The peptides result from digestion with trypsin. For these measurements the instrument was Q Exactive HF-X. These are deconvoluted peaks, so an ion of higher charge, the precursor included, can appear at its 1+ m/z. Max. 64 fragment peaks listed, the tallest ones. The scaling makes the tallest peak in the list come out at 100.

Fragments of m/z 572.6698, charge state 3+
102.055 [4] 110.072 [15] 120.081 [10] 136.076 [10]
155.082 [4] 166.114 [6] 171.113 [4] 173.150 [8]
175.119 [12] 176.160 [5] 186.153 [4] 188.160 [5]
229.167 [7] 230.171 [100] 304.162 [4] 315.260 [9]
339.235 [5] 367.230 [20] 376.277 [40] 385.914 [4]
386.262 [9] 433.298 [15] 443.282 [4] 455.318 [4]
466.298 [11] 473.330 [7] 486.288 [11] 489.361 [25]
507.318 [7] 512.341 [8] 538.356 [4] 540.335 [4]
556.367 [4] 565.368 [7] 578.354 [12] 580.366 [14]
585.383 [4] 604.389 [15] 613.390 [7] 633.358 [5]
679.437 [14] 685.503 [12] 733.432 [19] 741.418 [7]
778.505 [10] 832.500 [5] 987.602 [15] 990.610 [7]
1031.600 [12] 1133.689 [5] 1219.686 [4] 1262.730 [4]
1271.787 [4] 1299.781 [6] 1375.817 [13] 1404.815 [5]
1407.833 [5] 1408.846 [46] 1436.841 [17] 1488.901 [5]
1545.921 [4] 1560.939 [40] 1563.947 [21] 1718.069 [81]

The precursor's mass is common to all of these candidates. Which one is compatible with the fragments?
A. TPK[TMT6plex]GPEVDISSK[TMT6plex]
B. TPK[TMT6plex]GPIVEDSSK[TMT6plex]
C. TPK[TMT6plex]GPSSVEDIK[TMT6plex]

TPK[TMT6plex]GPSSVEDIK[TMT6plex], listed as C. Matched b and y ions per candidate: 3 for A, 3 for B and 7 for C.

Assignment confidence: 99%
Fragment ions: 102.055 -> imm(E), 171.113 -> a2, 230.171 -> intact tag, 376.277 -> y1, 489.361 -> y2, 538.356 -> b3-H2O, 556.367 -> b3, 604.389 -> y3, 613.390 -> b4, 733.432 -> y4, 832.500 -> y5